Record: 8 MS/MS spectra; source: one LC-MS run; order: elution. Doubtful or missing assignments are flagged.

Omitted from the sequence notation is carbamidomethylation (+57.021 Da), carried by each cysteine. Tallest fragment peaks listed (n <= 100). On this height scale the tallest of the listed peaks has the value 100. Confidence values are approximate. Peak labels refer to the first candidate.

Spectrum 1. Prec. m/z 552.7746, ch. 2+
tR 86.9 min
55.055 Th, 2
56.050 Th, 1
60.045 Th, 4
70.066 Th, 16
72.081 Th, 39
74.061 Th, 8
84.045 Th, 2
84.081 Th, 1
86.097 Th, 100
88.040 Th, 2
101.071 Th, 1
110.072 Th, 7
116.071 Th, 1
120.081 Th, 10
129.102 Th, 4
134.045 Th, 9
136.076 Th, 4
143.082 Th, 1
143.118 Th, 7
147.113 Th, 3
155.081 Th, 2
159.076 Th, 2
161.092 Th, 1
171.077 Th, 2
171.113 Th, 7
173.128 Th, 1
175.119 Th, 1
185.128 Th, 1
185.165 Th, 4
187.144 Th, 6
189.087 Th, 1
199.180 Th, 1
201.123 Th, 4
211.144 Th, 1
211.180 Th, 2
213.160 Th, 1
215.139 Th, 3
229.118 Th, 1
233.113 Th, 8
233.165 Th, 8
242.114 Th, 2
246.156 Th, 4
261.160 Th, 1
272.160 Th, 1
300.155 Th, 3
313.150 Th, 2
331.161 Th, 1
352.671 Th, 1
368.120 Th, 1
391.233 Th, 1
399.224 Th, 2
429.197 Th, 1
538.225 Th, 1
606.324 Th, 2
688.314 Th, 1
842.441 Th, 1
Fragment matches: {"immonium S": 60.045, "immonium V": 72.081, "immonium T": 74.061, "immonium E-H2O": 84.045, "immonium L/I": 86.097, "immonium D": 88.040, "y1": 134.045, "int AV-CO": 143.118, "b2": 159.076, "int ST-CO": 161.092, "int ST-H2O": 171.077, "int AV": 171.113, "int AL": 185.128, "int ST": 189.087, "int DI-CO": 201.123, "int DI": 229.118, "y2": 233.113, "b3-H2O": 242.114, "int DIA": 300.155, "b4-H2O": 313.150, "b4": 331.161, "y4-H2O": 399.224, "int ALED": 429.197, "b7": 688.314}
What it could be:
  ASTALEDIAVD [70%]
  something unlisted [30%]

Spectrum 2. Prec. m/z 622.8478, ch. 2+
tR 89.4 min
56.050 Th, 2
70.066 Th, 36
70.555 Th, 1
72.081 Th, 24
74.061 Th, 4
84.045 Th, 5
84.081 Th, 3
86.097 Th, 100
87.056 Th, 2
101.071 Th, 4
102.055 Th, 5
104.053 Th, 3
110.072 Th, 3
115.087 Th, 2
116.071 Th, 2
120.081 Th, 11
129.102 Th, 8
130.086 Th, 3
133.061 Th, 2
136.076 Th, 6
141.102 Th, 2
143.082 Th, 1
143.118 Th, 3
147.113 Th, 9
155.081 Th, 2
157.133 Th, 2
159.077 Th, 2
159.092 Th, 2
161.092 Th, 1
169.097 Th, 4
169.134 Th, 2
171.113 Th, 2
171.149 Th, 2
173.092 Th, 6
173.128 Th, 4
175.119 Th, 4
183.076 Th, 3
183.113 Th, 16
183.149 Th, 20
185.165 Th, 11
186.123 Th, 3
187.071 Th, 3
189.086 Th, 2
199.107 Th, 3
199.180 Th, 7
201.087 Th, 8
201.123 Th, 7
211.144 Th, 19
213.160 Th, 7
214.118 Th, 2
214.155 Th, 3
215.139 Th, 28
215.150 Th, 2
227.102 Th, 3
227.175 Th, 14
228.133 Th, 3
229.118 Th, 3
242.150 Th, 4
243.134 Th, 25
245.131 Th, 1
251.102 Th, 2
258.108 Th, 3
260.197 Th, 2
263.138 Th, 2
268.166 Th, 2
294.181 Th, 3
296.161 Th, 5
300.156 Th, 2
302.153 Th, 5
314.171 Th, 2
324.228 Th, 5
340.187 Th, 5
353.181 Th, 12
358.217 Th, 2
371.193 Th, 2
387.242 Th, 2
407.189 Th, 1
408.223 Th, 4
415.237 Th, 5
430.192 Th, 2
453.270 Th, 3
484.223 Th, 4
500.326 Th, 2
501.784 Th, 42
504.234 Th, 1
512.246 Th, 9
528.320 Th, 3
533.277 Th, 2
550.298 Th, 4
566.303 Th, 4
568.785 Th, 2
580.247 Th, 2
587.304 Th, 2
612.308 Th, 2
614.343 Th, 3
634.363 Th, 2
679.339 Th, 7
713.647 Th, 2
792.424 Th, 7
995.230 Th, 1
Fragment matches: no ion series assigned
What it could be: no confident match

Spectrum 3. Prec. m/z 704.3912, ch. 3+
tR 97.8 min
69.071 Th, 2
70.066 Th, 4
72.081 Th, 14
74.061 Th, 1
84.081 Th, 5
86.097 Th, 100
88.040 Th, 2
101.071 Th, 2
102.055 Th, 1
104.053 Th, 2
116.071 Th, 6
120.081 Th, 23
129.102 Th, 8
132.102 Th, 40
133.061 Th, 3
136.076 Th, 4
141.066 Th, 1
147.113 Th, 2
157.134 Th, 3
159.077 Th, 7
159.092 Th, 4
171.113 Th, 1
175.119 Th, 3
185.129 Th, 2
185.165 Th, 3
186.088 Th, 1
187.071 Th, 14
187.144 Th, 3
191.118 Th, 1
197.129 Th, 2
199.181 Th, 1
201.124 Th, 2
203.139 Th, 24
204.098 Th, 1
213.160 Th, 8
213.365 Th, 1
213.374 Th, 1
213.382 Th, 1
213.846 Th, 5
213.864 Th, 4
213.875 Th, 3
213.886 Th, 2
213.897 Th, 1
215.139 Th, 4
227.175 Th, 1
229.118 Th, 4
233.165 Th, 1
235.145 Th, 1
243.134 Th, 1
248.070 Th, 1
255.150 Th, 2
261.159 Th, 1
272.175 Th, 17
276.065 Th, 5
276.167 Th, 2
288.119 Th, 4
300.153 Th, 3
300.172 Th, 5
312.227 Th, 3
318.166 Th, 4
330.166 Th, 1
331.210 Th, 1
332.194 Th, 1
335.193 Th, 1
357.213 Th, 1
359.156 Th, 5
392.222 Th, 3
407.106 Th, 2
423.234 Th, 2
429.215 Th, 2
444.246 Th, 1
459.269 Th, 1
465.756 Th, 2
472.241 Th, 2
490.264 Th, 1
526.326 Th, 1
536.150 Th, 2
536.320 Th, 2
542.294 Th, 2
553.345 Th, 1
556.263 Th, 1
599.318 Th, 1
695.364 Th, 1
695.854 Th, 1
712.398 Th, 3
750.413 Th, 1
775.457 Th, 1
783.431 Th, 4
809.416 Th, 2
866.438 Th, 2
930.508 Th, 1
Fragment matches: {"immonium P": 70.066, "immonium V": 72.081, "immonium T": 74.061, "immonium K-NH3": 84.081, "immonium L/I": 86.097, "immonium D": 88.040, "immonium E": 102.055, "immonium F": 120.081, "y1": 132.102, "int DA-CO": 159.077, "int GI": 171.113, "y2-H2O": 185.129, "int NA": 186.088, "int DA": 187.071, "int TI-CO": 187.144, "int TI-H2O": 197.129, "int VE-CO": 201.124, "y2": 203.139, "int TI": 215.139, "int VE": 229.118, "int FI-CO": 233.165, "int FI": 261.159, "y3-H2O": 300.153, "y3": 318.166, "int TID": 330.166, "b3": 357.213, "b8++": 392.222, "b9++": 465.756, "b5": 542.294, "int PETID": 556.263, "b6": 599.318, "b7": 712.398, "b8": 783.431, "b9": 930.508}
What it could be:
  KVENAGIAFIGPRPETIDAL [70%]
  something unlisted [30%]

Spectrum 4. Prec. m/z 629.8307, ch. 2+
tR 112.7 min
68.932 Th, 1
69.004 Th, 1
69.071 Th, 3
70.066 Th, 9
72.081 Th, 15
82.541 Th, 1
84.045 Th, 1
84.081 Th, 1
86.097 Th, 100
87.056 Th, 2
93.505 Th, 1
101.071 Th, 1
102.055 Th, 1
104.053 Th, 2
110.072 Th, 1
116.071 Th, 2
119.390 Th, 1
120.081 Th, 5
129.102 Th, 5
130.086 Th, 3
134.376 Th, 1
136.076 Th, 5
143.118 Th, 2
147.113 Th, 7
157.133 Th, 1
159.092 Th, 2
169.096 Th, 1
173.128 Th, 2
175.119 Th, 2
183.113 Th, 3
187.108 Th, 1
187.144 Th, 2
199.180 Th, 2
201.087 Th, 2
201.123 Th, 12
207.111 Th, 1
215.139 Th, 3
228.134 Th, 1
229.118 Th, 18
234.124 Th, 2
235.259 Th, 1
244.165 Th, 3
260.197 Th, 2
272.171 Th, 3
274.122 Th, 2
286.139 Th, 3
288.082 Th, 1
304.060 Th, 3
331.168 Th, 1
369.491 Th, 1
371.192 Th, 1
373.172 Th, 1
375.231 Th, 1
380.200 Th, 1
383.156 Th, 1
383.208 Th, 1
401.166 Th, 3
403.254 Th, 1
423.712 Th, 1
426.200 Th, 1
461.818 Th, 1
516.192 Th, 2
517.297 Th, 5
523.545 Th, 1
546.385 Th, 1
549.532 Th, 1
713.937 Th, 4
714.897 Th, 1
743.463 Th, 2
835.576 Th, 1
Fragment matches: {"immonium K-NH3": 84.081, "immonium L/I": 86.097, "immonium N": 87.056, "y1-H2O": 129.102, "y1-NH3": 130.086, "y1": 147.113, "a2": 201.123, "int LN": 228.134, "b2": 229.118, "y2": 260.197, "b3": 286.139, "int DGD": 288.082, "int LNE[Methyl]": 371.192, "a4": 373.172, "b4-H2O": 383.156, "b4": 401.166, "y3": 403.254, "b5": 516.192, "y4": 517.297, "y6": 743.463}
What it could be:
  IDGDDILNE[Methyl]LK [90%]
Calculated mass: 1257.6452 Da
Bonds covered: 8 of 10
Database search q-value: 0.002
From protein: Fatty acid synthase subunit alpha, fungi type (CNAG_02100, J9VSX5)
Species: Cryptococcus neoformans

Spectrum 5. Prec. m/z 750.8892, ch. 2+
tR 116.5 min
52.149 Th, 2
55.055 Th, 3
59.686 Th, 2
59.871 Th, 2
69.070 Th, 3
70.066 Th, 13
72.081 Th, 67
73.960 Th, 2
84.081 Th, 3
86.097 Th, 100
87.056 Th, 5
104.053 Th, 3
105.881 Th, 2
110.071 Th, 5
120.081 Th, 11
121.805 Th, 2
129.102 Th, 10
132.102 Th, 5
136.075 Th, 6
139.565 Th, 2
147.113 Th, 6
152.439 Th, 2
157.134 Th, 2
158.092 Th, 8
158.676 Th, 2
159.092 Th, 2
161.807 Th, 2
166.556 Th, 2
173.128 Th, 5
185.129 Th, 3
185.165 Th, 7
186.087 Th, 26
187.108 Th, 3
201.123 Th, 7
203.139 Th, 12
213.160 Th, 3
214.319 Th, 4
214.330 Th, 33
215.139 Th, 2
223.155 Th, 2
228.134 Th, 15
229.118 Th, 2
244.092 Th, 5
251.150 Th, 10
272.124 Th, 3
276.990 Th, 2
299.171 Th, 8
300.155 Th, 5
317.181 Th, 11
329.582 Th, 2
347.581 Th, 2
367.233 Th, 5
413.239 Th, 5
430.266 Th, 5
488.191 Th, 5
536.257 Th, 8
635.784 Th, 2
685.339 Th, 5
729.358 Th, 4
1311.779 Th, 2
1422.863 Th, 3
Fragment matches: {"immonium V": 72.081, "immonium L/I": 86.097, "immonium N": 87.056, "immonium H": 110.071, "y1": 132.102, "immonium Y": 136.075, "int NA-CO": 158.092, "int SL-CO": 173.128, "y2-H2O": 185.129, "int VI-CO": 185.165, "int NA": 186.087, "int SL": 201.123, "y2": 203.139, "int VI": 213.160, "a2": 223.155, "int IN": 228.134, "int LD": 229.118, "int DAG": 244.092, "b2": 251.150, "int GDV": 272.124, "y3-H2O": 299.171, "y3-NH3": 300.155, "y3": 317.181, "y4-NH3": 413.239, "y4": 430.266, "b10++": 536.257, "b13++": 685.339, "b6": 729.358}
What it could be:
  HLYSLDAGDVINAL [85%]
  something unlisted [15%]
Calculated mass: 1499.7620 Da
Bonds covered: 6 of 13
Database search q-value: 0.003
From protein: Guanine nucleotide-binding protein subunit beta-like protein (CNAG_05465, J9W3X8)
Species: Cryptococcus neoformans
Termini: one end was not made by the enzyme

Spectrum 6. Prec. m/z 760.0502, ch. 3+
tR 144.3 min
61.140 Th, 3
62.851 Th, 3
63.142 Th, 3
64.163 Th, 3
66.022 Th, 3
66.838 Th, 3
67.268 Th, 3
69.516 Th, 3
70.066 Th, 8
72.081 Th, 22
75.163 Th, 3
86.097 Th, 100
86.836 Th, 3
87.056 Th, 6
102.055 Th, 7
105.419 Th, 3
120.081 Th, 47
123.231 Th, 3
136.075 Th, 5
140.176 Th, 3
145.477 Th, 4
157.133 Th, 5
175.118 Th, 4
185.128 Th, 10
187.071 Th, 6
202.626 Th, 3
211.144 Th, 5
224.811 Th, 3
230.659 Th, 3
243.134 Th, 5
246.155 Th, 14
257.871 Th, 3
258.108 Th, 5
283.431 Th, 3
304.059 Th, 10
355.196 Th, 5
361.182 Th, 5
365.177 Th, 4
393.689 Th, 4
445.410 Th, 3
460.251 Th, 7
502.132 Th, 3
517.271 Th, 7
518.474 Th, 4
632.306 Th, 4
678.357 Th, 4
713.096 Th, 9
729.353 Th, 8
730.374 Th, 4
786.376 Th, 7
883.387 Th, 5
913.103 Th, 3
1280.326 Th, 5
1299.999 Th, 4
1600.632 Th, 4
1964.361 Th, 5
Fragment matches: {"immonium P": 70.066, "immonium V": 72.081, "immonium L/I": 86.097, "immonium N": 87.056, "immonium E": 102.055, "immonium F": 120.081, "a2": 157.133, "y1": 175.118, "b2": 185.128, "int GE": 187.071, "int EL": 243.134, "y2": 246.155, "int AGE": 258.108, "b4-H2O": 355.196, "y3": 361.182, "y7++": 365.177, "y8++": 393.689, "y4": 460.251, "y5": 517.271, "y7": 729.353, "b7-H2O": 730.374, "y8": 786.376, "y9-NH3": 883.387}
What it could be:
  IATSFEVLAGELFNGPN[Deamidated]GVDAR [90%]
Calculated mass: 2277.1277 Da
Bonds covered: 8 of 21
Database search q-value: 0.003
From protein: ATP phosphoribosyltransferase (CNAG_01021, J9VNW4)
Species: Cryptococcus neoformans

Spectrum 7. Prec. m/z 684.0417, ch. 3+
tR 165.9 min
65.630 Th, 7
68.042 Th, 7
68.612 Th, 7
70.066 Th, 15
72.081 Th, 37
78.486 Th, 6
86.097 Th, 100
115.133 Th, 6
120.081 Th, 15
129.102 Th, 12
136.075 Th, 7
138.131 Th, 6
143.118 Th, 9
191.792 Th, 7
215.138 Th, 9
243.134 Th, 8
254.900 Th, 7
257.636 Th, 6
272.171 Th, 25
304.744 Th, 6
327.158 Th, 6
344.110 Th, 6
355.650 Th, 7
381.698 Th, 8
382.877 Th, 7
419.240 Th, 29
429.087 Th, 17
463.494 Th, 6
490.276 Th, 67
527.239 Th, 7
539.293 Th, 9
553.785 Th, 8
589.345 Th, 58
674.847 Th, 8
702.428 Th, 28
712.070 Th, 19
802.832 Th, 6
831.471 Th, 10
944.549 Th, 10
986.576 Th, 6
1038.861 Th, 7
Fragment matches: {"immonium P": 70.066, "immonium V": 72.081, "immonium L/I": 86.097, "immonium F": 120.081, "int LE-CO": 215.138, "int LE": 243.134, "y2": 272.171, "b7++": 381.698, "y3": 419.240, "y4": 490.276, "b11++": 553.785, "y5": 589.345, "b13++": 674.847, "y6": 702.428, "y7": 831.471, "y8": 944.549}
What it could be:
  KNHN[Deamidated]GPLSSGLLELVAFPR [75%]
  KN[Deamidated]HNGPLSSGLLELVAFPR [15%]
Too few site-determining ions to place the modification firmly.
From protein: Glucose-methanol-choline oxidoreductase (CNAG_05258, J9VS38)
Species: Cryptococcus neoformans

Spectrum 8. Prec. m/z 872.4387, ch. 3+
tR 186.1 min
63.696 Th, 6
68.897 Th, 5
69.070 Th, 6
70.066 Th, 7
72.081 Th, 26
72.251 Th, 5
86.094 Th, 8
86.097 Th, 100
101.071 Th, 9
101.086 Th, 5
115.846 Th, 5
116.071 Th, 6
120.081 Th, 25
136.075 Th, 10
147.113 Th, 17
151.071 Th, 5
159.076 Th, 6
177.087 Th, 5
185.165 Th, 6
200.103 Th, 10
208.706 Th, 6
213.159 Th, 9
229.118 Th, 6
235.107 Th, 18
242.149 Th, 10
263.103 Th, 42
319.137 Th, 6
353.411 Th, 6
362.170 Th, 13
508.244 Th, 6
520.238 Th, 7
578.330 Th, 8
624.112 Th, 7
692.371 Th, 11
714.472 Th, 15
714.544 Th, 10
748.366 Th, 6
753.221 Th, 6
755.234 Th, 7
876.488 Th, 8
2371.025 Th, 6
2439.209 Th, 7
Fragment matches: {"immonium V": 72.081, "immonium L/I": 86.097, "immonium Q": 101.071, "immonium F": 120.081, "y1": 147.113, "int GT": 159.076, "int AQ": 200.103, "a2": 235.107, "int AGI": 242.149, "b2": 263.103, "b3": 362.170, "b5": 520.238, "y5": 578.330, "y6": 692.371, "y8": 876.488}
What it could be:
  DFVGTTESSIFDAQAGIALNANFVK [90%]
Calculated mass: 2614.2915 Da
Bonds covered: 7 of 24
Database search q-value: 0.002
From protein: Glyceraldehyde-3-phosphate dehydrogenase (CNAG_06699, J9VRH1)
Species: Cryptococcus neoformans
Termini: one end was not made by the enzyme

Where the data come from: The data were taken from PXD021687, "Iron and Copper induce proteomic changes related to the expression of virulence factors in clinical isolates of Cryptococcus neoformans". Organism(s): Cryptococcus neoformans VNI. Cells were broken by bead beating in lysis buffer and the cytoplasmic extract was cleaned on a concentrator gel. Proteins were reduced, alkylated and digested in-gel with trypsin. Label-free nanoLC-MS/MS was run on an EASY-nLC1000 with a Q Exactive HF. Digestion enzyme: trypsin. Spectra from Q Exactive HF.